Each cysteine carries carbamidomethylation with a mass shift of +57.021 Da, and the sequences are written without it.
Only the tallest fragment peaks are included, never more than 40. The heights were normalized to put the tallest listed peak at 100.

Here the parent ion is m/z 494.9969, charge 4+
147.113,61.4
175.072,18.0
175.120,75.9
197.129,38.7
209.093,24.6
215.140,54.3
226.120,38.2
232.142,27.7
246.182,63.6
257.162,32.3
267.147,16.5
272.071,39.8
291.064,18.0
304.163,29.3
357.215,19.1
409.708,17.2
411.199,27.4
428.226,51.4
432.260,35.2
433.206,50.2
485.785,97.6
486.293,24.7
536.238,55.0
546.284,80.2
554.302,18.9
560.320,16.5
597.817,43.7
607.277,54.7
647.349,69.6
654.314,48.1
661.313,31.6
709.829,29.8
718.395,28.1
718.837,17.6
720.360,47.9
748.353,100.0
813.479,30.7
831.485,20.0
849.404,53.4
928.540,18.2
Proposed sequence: unassigned

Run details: The study's record names Homo sapiens and Mus musculus. Experimental condition: material: cortex; genotype: wild type; treatment: immunoprecipitation with anti-CUL3; time: adult; extract: immunoprecipitate. The protein sample was treated with trypsin for digestion. Run on Q Exactive, fragmented with HCD.